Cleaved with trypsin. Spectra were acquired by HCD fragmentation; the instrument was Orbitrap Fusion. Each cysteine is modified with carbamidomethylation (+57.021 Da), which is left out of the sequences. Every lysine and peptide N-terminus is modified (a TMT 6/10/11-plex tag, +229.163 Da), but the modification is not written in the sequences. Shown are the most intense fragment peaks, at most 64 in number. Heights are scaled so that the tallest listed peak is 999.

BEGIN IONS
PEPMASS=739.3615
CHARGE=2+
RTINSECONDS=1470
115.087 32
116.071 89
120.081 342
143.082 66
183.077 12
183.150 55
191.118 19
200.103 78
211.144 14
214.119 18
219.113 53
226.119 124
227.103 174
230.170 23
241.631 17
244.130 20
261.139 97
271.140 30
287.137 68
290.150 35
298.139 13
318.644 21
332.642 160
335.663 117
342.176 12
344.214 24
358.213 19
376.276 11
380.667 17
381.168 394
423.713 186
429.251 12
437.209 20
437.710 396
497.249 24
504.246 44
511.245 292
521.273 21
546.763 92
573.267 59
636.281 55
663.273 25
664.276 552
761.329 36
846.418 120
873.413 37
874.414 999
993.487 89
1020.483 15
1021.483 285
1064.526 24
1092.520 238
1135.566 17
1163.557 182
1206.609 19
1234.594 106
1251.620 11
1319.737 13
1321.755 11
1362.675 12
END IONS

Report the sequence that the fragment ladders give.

For the precursor at m/z 739.3615 in charge state 2+, the neutral mass is 1476.708 Da.

b ions in order from the N-terminus, measured from a proton (1.007):
b1 344.214: +343.207 = N with the terminal +229.16
b2 504.246: +160.032 = C(+57.02)
b3 664.276: +160.030 = C(+57.02)
b4 761.329: +97.053 = P
b5 874.414: +113.085 = L/I
b6 1021.483: +147.069 = F
b7 1092.520: +71.037 = A
b8 1163.557: +71.037 = A
b9 1234.594: +71.037 = A
Subtracting water and the last b ion from MH+: 225.11 = a gap (could be P + Q, in either order)

Combined: NCCPLFAAA[225.11]. These steps give only the mass of each gap. I and L are not distinguished.

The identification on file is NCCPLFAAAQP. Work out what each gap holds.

The gap of 225.11 is QP, calculated 225.111.
Whole peptide: calculated 1476.706 Da, measured 1476.708.

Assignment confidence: confident
Peak labels:
m/z 874.414: b(5)
m/z 664.276: b(3)
m/z 120.081: imm(F)
m/z 1021.483: b(6)
m/z 1092.520: b(7)
m/z 1163.557: b(8)
m/z 227.103: y(2)-NH3
m/z 226.119: y(2)-H2O
m/z 846.418: a(5)
m/z 1234.594: b(9)
m/z 993.487: a(6)
m/z 116.071: y(1)
m/z 200.103: internal-AQ
m/z 143.082: internal-AA
m/z 636.281: a(3)
m/z 183.150: internal-PL-CO
m/z 219.113: internal-FA
m/z 504.246: b(2)
m/z 761.329: b(4)
m/z 290.150: internal-FAA
m/z 115.087: internal-AA-CO
m/z 271.140: internal-AAQ
m/z 1064.526: a(7)
m/z 344.214: b(1)
m/z 230.170: tag ion
m/z 244.130: y(2)
m/z 191.118: internal-FA-CO
m/z 358.213: internal-PLF
m/z 214.119: internal-AAA
m/z 1135.566: a(8)
m/z 211.144: internal-PL
m/z 298.139: y(3)-NH3
m/z 429.251: internal-PLFA
m/z 342.176: internal-AAAQ